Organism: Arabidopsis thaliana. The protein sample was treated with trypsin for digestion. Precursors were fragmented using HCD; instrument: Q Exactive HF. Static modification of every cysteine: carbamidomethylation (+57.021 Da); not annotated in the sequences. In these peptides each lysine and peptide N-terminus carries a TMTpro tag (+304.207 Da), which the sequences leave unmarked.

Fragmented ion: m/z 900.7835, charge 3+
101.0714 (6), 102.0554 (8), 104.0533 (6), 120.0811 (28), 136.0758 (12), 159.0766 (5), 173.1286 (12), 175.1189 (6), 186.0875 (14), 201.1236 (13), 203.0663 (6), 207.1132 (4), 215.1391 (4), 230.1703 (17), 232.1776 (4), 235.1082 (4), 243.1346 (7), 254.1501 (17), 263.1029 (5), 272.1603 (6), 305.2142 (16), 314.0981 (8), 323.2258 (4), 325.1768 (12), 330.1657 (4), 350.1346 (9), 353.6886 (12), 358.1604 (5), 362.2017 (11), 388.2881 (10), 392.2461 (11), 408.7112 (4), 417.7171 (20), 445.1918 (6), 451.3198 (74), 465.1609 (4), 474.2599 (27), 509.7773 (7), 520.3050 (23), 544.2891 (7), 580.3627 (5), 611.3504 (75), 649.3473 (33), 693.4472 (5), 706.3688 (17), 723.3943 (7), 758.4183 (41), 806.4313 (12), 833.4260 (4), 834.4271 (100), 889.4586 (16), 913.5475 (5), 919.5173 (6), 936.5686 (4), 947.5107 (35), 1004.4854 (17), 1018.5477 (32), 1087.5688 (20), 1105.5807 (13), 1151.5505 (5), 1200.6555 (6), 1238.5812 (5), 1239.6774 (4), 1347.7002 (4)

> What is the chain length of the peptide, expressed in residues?
Residue count: 18.

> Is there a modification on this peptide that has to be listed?
No modifications to list.

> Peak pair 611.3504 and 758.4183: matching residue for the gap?
The separation is 147.0679, consistent with phenylalanine (F) at residue mass 147.0684.

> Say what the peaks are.
451.3198: y1
611.3504: y2
758.4183: y3
889.4586: y4
1004.4854: y5
1151.5505: y6
1238.5812: y7
392.2461: b1
520.3050: b2
649.3473: b3
706.3688: b4
834.4271: b5
947.5107: b6
1018.5477: b7
1105.5807: b8
1347.7002: b10
1087.5688: b8-H2O
1200.6555: b9-H2O
806.4313: a5
919.5173: a6
159.0766: internal AS
173.1286: internal SL-CO
186.0875: internal GQ
201.1236: internal SL
203.0663: internal DS
207.1132: internal SF-CO
215.1391: internal LE-CO
235.1082: internal SF
243.1346: internal LE
254.1501: internal LAS-H2O
263.1029: internal FD
272.1603: internal LAS
330.1657: internal SLE
350.1346: internal DSF
358.1604: internal LED
445.1918: internal SLED
465.1609: internal DSFD
101.0714: immonium Q
102.0554: immonium E
104.0533: immonium M
120.0811: immonium F
305.2142: whole tag

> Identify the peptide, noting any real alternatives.
1. SQEGQLASLEDSFDMFCK (confidence 0.90)

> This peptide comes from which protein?
Cytosolic sulfotransferase 16 (SOT16, Q9C9D0), residues 183 to 200 (shared; other genes: 2).

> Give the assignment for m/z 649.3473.
Identity of m/z 649.3473: b3 - the first 3 residues (SQE), charge 1+.

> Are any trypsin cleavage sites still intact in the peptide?
Count: 0.